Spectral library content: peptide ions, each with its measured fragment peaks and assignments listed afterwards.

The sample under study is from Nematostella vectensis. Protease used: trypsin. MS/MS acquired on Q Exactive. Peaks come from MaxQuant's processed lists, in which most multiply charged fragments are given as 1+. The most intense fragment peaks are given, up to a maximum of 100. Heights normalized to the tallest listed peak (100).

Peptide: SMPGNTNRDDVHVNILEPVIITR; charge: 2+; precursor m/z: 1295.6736
276.168  2 <y(2)>
389.252  2 <y(3)>
423.296  1 <internal PVII>
502.334  1 <y(4)>
681.434  2 <y(6)-NH3>
698.455  54 <y(6)>
702.403  1
734.355  1
737.076  1
827.496  2 <y(7)>
858.390  4 <b(8)>
876.403  4
937.949  1 <b(17)-H2O++>
940.579  2 <y(8)>
946.952  6 <b(17)++>
973.409  25 <b(9)>
973.590  2
990.444  2
1002.051  2 <y(17)++>
1052.587  2 <y(18)++>
1082.578  9
1083.566  6
1084.551  2
1088.441  64 <b(10)>
1101.099  1 <y(19)-NH3++>
1136.615  4
1150.685  1 <y(10)-NH3>
1156.634  1
1158.601  1
1167.717  5 <y(10)>
1169.610  1
1178.135  8 <y(21)-NH3++>
1186.632  9 <y(21)++>
1187.526  2 <b(11)>
1195.128  1
1251.645  23
1265.670  8
1266.136  7
1277.625  12
1286.689  30 <p-H2O++>
1287.168  100 <p-NH3++>
1288.126  13
1381.682  2
1403.853  7 <y(12)>
1423.632  2 <b(13)>
1424.665  1
1436.780  1
1462.779  2
1463.746  3
1479.769  13
1480.783  16
1481.759  7
1482.805  1
1502.903  56 <y(13)>
1537.681  2 <b(14)>
1617.926  17 <y(14)>
1715.938  2 <y(15)-NH3>
1732.960  2 <y(15)>
1733.913  1
1763.890  2
1892.882  41 <b(17)>
2202.106  9 <b(20)>
2402.175  57
2404.155  15
2416.255  2 <b(22)>
2546.307  43
2555.261  19
Conf.: 99%

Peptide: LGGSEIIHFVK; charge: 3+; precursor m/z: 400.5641
84.045  1 <Imm-E-H2O>
84.081  11 <Imm-K-NH3>
86.097  100 <Imm-L/I>
87.056  3 <internal GG-CO>
99.055  1
101.071  5
102.055  6 <Imm-E>
104.053  1
110.072  8 <Imm-H>
115.051  3 <internal GG>
117.066  2 <internal GS-CO>
120.081  12 <Imm-F>
127.050  2 <internal GS-H2O>
129.066  3
129.102  20 <y(1)-H2O>
130.086  11 <y(1)-NH3>
136.076  11
143.118  8 <a(2)>
145.061  2 <internal GS>
147.113  19 <y(1)>
155.118  5
156.077  2
157.061  2
171.076  1
171.113  9 <b(2)>
173.128  23
174.087  2
175.119  4
184.072  4 <internal GGS-H2O>
185.165  2
187.107  3
189.087  4 <internal SE-CO>
193.097  1
199.071  4 <internal SE-H2O>
199.180  2
201.123  6
202.082  6 <internal GGS>
203.121  4
215.103  2
215.139  2
217.082  6 <internal SE>
228.134  1 <b(3)>
239.114  2
246.181  4 <y(2)>
251.150  4 <internal IH>
255.145  2
256.092  3 <internal GSE-H2O>
257.140  2 <internal HF-CO>
265.658  2 <y(4)++>
272.171  6
274.105  3 <internal GSE>
285.137  7 <internal HF>
303.129  1
313.114  10
330.166  2 <internal SEI>
331.124  6 <internal GGSE>
352.198  4
364.233  3 <internal IIH>
366.193  2
384.204  3 <internal HFV>
385.256  2
393.250  11 <y(3)>
398.218  5 <internal IHF>
416.213  3 <a(5)>
418.730  2
426.201  3 <b(5)-H2O>
442.247  1
443.265  1 <y(7)++>
444.206  3 <b(5)>
473.283  3
486.247  1
486.312  5
497.286  2 <internal IHFV>
506.281  3 <y(9)-H2O++>
511.298  5
530.309  17 <y(4)>
571.356  8
599.388  20
610.340  4
610.349  5
643.391  20 <y(5)>
694.355  2
756.477  8 <y(6)>
757.408  2
757.492  5
841.418  2
856.480  1
867.508  7 <y(7)-H2O>
881.530  3
885.519  5 <y(7)>
954.539  3 <y(8)-H2O>
972.550  8 <y(8)>
1029.578  6 <y(9)>
1068.586  4 <y(10)-H2O>
1086.594  12 <y(10)>
Conf.: 99%

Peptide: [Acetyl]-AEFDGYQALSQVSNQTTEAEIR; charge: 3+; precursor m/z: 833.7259
229.118  3
243.098  9 <b(2)>
245.077  5
258.108  4
279.097  7
284.124  30
288.203  4 <y(2)>
294.181  4
296.197  8
299.139  4
316.150  3
320.124  3
385.172  5
391.235  17
397.209  4
399.152  7
413.167  21
431.180  7
442.161  8
454.213  3
488.283  5 <y(4)>
492.281  14
498.256  3
512.234  3
528.194  5
530.245  3
562.214  7 <b(5)>
583.253  3
617.328  3 <y(5)>
621.322  7
625.320  3
631.309  4
641.819  4
643.333  4
692.361  22
714.280  4
718.376  11 <y(6)>
742.406  4
768.371  4
791.432  11
819.418  15 <y(7)>
827.452  3
839.408  3
861.360  8
870.466  4
888.482  100
910.417  3
924.375  8 <b(8)>
929.451  4
947.477  4 <y(8)>
952.484  3
964.510  13
999.522  4
1004.520  5
1017.522  15
1023.525  2
1024.412  8
1061.522  9 <y(9)>
1072.459  6
1114.537  4
1131.524  3 <y(10)-NH3>
1132.551  30
1139.451  22
1148.553  20 <y(10)>
1150.578  3
1152.589  3
1153.557  4
1186.583  3
1203.593  10
1224.630  5
1238.524  8
1247.619  7 <y(11)>
1252.616  5
1280.554  3
1281.609  10
1300.641  66
1337.713  12
1338.735  3
1353.545  15
1380.692  3
1393.642  3
1415.675  7
1444.683  5
1452.606  5
1462.722  7 <y(13)>
1464.706  6
1466.750  26
1499.759  3
1576.795  4
1594.807  32
1644.791  3
1665.895  3
1722.768  4
1757.872  16 <y(16)-NH3>
1821.829  4
2035.998  4
2036.949  4
2088.910  7
2159.953  5
2273.043  3
Conf.: 99%